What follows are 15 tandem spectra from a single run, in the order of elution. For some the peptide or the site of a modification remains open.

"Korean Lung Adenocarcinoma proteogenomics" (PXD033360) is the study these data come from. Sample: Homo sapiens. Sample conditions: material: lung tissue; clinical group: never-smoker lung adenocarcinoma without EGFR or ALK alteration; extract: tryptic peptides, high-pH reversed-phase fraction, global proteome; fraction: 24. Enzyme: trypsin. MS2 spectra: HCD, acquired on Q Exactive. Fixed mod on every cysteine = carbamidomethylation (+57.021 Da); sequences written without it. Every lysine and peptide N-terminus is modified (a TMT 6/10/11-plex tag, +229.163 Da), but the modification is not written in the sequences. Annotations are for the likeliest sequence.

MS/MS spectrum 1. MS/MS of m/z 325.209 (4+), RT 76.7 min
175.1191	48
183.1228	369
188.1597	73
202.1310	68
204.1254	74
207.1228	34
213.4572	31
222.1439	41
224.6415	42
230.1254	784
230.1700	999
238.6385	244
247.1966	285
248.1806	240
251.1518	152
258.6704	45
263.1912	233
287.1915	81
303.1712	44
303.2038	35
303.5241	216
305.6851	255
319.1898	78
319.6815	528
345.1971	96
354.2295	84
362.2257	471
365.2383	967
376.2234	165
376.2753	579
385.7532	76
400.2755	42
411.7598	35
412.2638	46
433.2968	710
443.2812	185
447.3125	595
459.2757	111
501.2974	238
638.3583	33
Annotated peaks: 376.2753 y1 +K, 447.3125 y2 +A, 345.1971 b1 +D, 501.2974 b2 +R, 251.1518 b2 2+, 638.3583 b3 +H, 319.6815 b3 2+, 213.4572 b3 3+, 376.2234 b4 2+ +L, 230.1700 cleaved tag
Top hit: DRHLVAK isolated at M+1, 99%

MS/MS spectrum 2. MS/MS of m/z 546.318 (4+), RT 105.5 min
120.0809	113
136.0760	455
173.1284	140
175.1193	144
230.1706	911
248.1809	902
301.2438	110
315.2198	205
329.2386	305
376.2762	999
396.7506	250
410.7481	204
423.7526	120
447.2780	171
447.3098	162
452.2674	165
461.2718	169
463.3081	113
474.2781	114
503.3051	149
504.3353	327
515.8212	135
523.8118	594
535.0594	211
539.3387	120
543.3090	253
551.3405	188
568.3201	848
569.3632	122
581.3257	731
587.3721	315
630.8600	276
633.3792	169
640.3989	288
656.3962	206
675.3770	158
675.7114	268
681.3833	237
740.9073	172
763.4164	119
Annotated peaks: 376.2762 y1 +K, 447.3098 y2 +A, 504.3353 y3 +G, 633.3792 y4 +E, 423.7526 y6 2+ +GR, 474.2781 y7 2+ +T, 523.8118 y8 2+ +V, 581.3257 y9 2+ +D, 630.8600 y10 2+ +V, 681.3833 y11 2+ +T, 410.7481 b5 2+, 461.2718 b6 2+ +T, 568.3201 b8 2+ +VD, 569.3632 b3-NH3, 640.3989 b4-NH3, 452.2674 b6-H2O 2+, 136.0760 imm. Y, 230.1706 cleaved tag
Top hit: RVTAYTVDVTGREGAK isolated at M+1, 99%

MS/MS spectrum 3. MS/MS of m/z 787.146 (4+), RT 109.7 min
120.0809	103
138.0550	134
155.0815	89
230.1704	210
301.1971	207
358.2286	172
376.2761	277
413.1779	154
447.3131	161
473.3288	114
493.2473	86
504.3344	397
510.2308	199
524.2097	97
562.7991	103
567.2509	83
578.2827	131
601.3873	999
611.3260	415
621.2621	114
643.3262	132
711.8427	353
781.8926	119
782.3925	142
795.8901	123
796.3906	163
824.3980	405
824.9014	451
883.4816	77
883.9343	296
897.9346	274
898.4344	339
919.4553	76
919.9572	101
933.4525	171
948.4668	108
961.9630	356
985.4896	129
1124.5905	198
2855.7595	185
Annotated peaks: 376.2761 y1 +K, 447.3131 y2 +A, 504.3344 y3 +G, 601.3873 y4 +P, 301.1971 y4 2+, 358.2286 b2 +GA, 643.3262 b5 +P(+15.99)GD, 985.4896 b8 +RGE, 493.2473 b8 2+, 578.2827 b10 2+ +P(+15.99)G, 711.8427 b13 2+ +PP(+15.99)G, 795.8901 b15 2+ +PA, 824.3980 b16 2+ +G, 897.9346 b17 2+ +F, 933.4525 b18 2+ +A, 961.9630 b19 2+ +G, 883.4816 y7-H2O, 782.3925 b6-NH3, 155.0815 int GP, 120.0809 imm. F, 230.1704 cleaved tag, 796.3906 b15 2+ isotope, 824.9014 b16 2+ isotope, 898.4344 b17 2+ isotope
Top hit: GAP(+15.99)GDRGEP(+15.99)GPP(+15.99)GPAGFAGPPGADGQPGAK, 35%

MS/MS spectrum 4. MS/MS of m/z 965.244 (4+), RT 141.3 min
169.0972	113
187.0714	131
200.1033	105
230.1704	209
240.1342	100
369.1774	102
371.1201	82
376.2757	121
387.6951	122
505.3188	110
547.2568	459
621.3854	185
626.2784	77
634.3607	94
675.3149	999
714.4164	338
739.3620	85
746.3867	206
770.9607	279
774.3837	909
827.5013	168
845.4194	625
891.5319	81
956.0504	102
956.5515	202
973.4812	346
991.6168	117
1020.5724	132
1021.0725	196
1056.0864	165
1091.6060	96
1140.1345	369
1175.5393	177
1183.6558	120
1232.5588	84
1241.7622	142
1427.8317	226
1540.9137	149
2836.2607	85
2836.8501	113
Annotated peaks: 376.2757 y1 +K, 505.3188 y2 +E, 634.3607 y3 +E, 991.6168 y4 +K, 1241.7622 y6 +HI, 621.3854 y6 2+, 1427.8317 y8 +GE, 714.4164 y8 2+, 1540.9137 y9 +L, 770.9607 y9 2+, 827.5013 y10 2+ +L, 891.5319 y11 2+ +Q, 956.0504 y12 2+ +E, 1020.5724 y13 2+ +E, 1056.0864 y14 2+ +A, 1091.6060 y15 2+ +A, 1140.1345 y16 2+ +P, 1183.6558 y17 2+ +S, 547.2568 b3 +DSD, 675.3149 b4 +Q, 774.3837 b5 +V, 845.4194 b6 +A, 973.4812 b7 +Q, 1175.5393 b9 +SD, 1232.5588 b10 +G, 746.3867 a5, 169.0972 int PA, 187.0714 int GE, 200.1033 int AQ, 240.1342 int PAA, 369.1774 int PAAE, 626.2784 int PAAEEQ, 230.1704 cleaved tag, 956.5515 y12 2+ isotope, 1021.0725 y13 2+ isotope
Top hit: DSDQVAQSDGEESPAAEEQLLGEHIKEEK isolated at M+2, 99%

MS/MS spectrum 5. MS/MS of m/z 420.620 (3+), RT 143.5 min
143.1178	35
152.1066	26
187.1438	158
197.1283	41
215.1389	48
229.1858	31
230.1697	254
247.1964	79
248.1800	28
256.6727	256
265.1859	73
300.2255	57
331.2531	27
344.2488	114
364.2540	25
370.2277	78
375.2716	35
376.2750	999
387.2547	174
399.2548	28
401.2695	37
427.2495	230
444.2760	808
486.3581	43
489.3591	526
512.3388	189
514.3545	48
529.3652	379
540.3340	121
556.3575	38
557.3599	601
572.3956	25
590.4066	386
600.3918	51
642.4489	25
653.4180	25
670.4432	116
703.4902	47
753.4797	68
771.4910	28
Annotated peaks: 376.2750 y1 +K, 489.3591 y2 +L, 590.4066 y3 +T, 703.4902 y4 +L, 387.2547 b1 +R(+0.98), 444.2760 b2 +G, 557.3599 b3 +I, 670.4432 b4 +L, 771.4910 b5 +T, 572.3956 y3-H2O, 427.2495 b2-NH3, 540.3340 b3-NH3, 653.4180 b4-NH3, 753.4797 b5-H2O, 529.3652 a3, 642.4489 a4, 187.1438 int LT-CO, 197.1283 int LT-H2O, 215.1389 int LT, 230.1697 cleaved tag
Top hit: R(+0.98)GILTLK, 90%

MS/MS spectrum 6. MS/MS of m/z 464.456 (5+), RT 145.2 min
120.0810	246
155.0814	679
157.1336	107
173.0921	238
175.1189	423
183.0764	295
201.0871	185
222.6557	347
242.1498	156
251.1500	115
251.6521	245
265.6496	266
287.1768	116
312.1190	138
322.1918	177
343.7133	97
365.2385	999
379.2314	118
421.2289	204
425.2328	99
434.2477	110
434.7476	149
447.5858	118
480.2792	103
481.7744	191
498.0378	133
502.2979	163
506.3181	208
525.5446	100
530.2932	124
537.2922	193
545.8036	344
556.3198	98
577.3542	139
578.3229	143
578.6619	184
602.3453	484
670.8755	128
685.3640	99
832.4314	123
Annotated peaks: 175.1189 y1 +R, 222.6557 y3 2+ +LR, 287.1768 y4 2+ +E, 425.2328 y6 2+ +FE, 481.7744 y7 2+ +L, 545.8036 y8 2+ +Q, 602.3453 y9 2+ +L, 670.8755 y10 2+ +H, 447.5858 y10 3+, 556.3198 y4-NH3, 685.3640 y5-NH3, 832.4314 y6-NH3, 537.2922 y8-NH3 2+, 120.0810 imm. F
Top hit: EAEAAIYHLQLFEELRR isolated at M+1, 99%

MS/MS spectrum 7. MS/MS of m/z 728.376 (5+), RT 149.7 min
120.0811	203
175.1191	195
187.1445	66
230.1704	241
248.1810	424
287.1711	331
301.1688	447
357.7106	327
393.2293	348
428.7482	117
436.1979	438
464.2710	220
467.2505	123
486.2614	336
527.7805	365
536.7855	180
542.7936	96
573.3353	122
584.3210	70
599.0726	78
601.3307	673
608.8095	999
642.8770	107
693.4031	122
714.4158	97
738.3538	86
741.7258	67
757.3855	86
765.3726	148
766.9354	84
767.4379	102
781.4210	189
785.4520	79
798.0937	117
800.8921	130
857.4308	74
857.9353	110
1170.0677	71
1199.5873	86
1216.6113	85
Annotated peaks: 175.1191 y1 +R, 436.1979 y3 +TC, 467.2505 y7 2+, 1216.6113 y10 +PAD, 608.8095 y10 2+, 765.3726 y13 2+ +PTD, 800.8921 y14 2+ +A, 857.4308 y15 2+ +L, 464.2710 b2 +FS, 601.3307 b3 +H, 301.1688 b3 2+, 714.4158 b4 +L, 357.7106 b4 2+, 785.4520 b5 +A, 393.2293 b5 2+, 428.7482 b6 2+ +A, 486.2614 b7 2+ +D, 536.7855 b8 2+ +T, 1199.5873 y10-NH3, 767.4379 b5-H2O, 527.7805 b8-H2O 2+, 584.3210 b9-H2O 2+, 573.3353 a3, 120.0811 imm. F, 230.1704 cleaved tag, 857.9353 y15 2+ isotope
Top hit: FSHLAADTIINGGATSHLAPTDPADRLIDTCR isolated at M+2, 75% or FSHLAADTIIN(+0.98)GGATSHLAPTDPADRLIDTCR isolated at M+1, 15%
Either deamidation, or the instrument picked a heavier isotope.

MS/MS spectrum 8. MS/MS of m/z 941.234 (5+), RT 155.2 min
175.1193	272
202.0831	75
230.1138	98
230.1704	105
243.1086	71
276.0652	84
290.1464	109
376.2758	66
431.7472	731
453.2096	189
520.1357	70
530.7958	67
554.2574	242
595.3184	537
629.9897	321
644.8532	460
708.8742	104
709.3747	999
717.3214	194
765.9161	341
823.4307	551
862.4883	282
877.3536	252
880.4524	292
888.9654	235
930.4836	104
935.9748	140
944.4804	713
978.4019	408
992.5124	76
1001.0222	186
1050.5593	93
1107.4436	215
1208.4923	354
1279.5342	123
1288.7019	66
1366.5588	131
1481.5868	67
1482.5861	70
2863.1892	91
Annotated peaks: 175.1193 y1 +R, 290.1464 y2 +D, 453.2096 y3 +Y, 554.2574 y4 +T, 717.3214 y5 +Y, 877.3536 y6 +C, 978.4019 y7 +T, 1107.4436 y8 +E, 1208.4923 y9 +T, 1279.5342 y10 +A, 1366.5588 y11 +S, 1481.5868 y12 +D, 862.4883 b3 +KCD, 431.7472 b3 2+, 530.7958 b5 2+ +PT, 595.3184 b6 2+ +E, 1288.7019 b7 +V, 644.8532 b7 2+, 709.3747 b8 2+ +E, 765.9161 b9 2+ +L, 823.4307 b10 2+ +D, 880.4524 b11 2+ +N, 944.4804 b12 2+ +Q, 1001.0222 b13 2+ +I, 1050.5593 b14 2+ +V, 935.9748 b12-NH3 2+, 992.5124 b13-NH3 2+, 202.0831 int SN, 230.1138 int TQ, 243.1086 int NQ, 276.0652 int CD, 520.1357 int CDED, 230.1704 cleaved tag, 1482.5861 y12 isotope
Top hit: KCDPTEVELDNQIVTATQSNICDEDSATETCYTYDR isolated at M+2, 95%

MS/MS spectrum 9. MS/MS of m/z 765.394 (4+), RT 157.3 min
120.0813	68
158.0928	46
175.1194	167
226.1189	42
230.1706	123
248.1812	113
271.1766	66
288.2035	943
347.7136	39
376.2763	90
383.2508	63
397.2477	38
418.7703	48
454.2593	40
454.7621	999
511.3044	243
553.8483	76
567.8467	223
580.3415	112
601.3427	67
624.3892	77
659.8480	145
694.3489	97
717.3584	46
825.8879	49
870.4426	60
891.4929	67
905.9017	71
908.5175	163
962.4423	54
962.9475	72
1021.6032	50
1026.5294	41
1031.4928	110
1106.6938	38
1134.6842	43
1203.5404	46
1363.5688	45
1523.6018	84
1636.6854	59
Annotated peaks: 175.1194 y1 +R, 288.2035 y2 +L, 717.3584 y6, 659.8480 y11 2+, 825.8879 y14 2+ +CGD, 905.9017 y15 2+ +C, 962.4423 y16 2+ +L, 347.7136 b5 2+, 397.2477 b6 2+ +V, 908.5175 b7 +D, 454.7621 b7 2+, 1021.6032 b8 +L, 511.3044 b8 2+, 1134.6842 b9 +L, 567.8467 b9 2+, 624.3892 b10 2+ +L, 870.4426 b14 2+, 158.0928 y1-NH3, 271.1766 y2-NH3, 1026.5294 y9-NH3, 580.3415 b4-NH3, 891.4929 b7-NH3, 1106.6938 a9, 120.0813 imm. F, 230.1706 cleaved tag, 962.9475 y16 2+ isotope
Top hit: RGPGPVDLLLCCGDFQAVRNEADLR isolated at M+1, 90%

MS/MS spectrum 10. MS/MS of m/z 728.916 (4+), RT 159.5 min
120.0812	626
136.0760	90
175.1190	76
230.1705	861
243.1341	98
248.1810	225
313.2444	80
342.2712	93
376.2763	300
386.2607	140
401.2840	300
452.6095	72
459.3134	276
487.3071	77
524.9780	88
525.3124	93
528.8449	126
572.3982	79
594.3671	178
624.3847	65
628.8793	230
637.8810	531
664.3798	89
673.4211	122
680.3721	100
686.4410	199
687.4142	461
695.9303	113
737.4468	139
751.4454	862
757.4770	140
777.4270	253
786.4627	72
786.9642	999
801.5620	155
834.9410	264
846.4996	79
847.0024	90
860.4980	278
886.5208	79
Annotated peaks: 376.2763 y1 +K, 801.5620 b3 +TLK, 401.2840 b3 2+, 528.8449 b6 2+ +PGT, 594.3671 b7 2+ +M, 637.8810 b8 2+ +S, 687.4142 b9 2+ +V, 751.4454 b10 2+ +Q, 786.9642 b11 2+ +A, 860.4980 b12 2+ +F, 459.3134 y2-CH4SO, 572.3982 y3-CH4SO, 686.4410 y4-CH4SO, 757.4770 y5-CH4SO, 886.5208 y6-CH4SO, 628.8793 b8-H2O 2+, 243.1341 int LE, 120.0812 imm. F, 230.1705 cleaved tag
Top hit: TLKPGTMSVQAFLEEANLM(+15.99)K isolated at M+1, 85%

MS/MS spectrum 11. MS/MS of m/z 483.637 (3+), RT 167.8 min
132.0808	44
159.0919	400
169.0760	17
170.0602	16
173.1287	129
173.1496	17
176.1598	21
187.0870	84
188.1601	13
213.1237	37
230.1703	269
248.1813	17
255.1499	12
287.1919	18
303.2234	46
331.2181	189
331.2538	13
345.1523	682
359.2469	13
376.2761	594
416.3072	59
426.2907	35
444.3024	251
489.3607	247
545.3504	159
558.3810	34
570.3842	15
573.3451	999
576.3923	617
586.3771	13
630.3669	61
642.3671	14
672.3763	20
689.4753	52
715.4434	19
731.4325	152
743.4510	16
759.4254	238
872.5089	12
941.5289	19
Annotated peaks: 376.2761 y1 +K, 489.3607 y2 +L, 576.3923 y3 +S, 689.4753 y4 +L, 331.2181 b1 +T, 444.3024 b2 +L, 573.3451 b3 +E, 759.4254 b4 +W, 872.5089 b5 +L, 359.2469 y1-NH3, 558.3810 y3-H2O, 426.2907 b2-H2O, 941.5289 b6-H2O, 303.2234 a1, 416.3072 a2, 545.3504 a3, 731.4325 a4, 159.0919 imm. W, 230.1703 cleaved tag
Top hit: TLEWLSLK isolated at M+1, 99%

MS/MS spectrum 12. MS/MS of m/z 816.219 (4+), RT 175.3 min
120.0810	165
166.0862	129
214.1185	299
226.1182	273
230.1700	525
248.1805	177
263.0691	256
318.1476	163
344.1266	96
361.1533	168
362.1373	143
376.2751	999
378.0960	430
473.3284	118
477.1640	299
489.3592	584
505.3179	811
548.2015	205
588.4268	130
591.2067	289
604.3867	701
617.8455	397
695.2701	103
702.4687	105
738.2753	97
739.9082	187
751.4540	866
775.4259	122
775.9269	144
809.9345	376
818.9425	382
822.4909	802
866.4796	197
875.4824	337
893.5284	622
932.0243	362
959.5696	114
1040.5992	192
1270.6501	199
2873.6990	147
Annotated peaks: 376.2751 y1 +K, 489.3592 y2 +L, 588.4268 y3 +V, 702.4687 y4 +N, 959.5696 y7 +GAE, 617.8455 b7 2+, 739.9082 b9 2+ +LM, 775.4259 b10 2+ +A, 818.9425 b11 2+ +S, 875.4824 b12 2+ +L, 932.0243 b13 2+ +L, 809.9345 b11-H2O 2+, 866.4796 b12-H2O 2+, 120.0810 imm. F, 230.1700 cleaved tag, 775.9269 b10 2+ isotope
Top hit: SNFSKPDLMASLLPQLTGAENVLK isolated at M+1, 90%

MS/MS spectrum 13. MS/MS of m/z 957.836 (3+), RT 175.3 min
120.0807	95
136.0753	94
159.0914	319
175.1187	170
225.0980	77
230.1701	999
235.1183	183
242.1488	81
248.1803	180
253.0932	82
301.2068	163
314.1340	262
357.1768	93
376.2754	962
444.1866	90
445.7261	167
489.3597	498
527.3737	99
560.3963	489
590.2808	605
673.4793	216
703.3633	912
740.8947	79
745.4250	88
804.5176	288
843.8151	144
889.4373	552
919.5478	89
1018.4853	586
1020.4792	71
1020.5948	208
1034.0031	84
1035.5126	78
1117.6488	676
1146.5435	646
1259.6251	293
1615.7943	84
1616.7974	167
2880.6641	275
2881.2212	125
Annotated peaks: 376.2754 y1 +K, 489.3597 y2 +L, 560.3963 y3 +A, 673.4793 y4 +L, 804.5176 y5 +M, 919.5478 y6 +D, 1020.5948 y7 +T, 1117.6488 y8 +P, 301.2068 b1 +A, 590.2808 b3 +CE, 703.3633 b4 +L, 889.4373 b5 +W, 1018.4853 b6 +E, 1146.5435 b7 +Q, 1259.6251 b8 +I, 1615.7943 b11 +LQD, 225.0980 int DH-CO, 235.1183 int HP, 242.1488 int QI, 253.0932 int DH, 314.1340 int PTD, 357.1768 int LQD, 444.1866 int WEQ, 159.0914 imm. W, 230.1701 cleaved tag, 1616.7974 b11 isotope
Top hit: ACELWEQILQDHPTDMLALK isolated at M+2, 65% or ACELWEQILQ(+0.98)DHPTDMLALK isolated at M+1, 30%
Either deamidation, or the instrument picked a heavier isotope.

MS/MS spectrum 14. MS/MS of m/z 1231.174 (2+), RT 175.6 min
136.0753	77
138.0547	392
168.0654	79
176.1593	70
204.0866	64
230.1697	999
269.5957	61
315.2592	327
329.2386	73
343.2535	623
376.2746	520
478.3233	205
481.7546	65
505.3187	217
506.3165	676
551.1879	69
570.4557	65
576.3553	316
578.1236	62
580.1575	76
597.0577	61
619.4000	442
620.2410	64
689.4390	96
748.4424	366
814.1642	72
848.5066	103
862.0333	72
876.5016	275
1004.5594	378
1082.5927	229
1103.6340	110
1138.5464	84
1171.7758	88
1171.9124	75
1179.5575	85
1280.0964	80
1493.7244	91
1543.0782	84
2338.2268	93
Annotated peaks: 376.2746 y1 +K, 505.3187 y2 +E, 576.3553 y3 +A, 689.4390 y4 +I, 1082.5927 y7 +YET, 343.2535 b1 +L, 506.3165 b2 +Y, 619.4000 b3 +L, 748.4424 b4 +E, 876.5016 b5 +Q, 1004.5594 b6 +Q, 1103.6340 b7 +V, 315.2592 a1, 478.3233 a2, 848.5066 a5, 136.0753 imm. Y, 230.1697 cleaved tag
Top hit: LYLEQQVQFYETIAEK isolated at M+1, 98%

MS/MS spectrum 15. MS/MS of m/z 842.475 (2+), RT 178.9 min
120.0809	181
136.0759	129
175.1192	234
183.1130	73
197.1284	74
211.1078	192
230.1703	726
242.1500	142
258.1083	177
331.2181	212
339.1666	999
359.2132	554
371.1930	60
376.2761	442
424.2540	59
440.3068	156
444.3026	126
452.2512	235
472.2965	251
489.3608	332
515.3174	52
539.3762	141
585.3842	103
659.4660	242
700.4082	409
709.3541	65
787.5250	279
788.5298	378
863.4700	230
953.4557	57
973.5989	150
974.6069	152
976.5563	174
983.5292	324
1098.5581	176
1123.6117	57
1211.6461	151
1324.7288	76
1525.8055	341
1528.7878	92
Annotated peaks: 175.1192 y1 +R, 983.5292 y8, 1098.5581 y9 +D, 1211.6461 y10 +L, 1324.7288 y11 +I, 359.2132 b1 +E, 472.2965 b2 +I, 585.3842 b3 +L, 700.4082 b4 +D, 863.4700 b5 +Y, 976.5563 b6 +I, 331.2181 a1, 444.3026 a2, 120.0809 imm. F, 136.0759 imm. Y, 230.1703 cleaved tag
Top hit: EILDYIFSGQIR isolated at M+1, 99%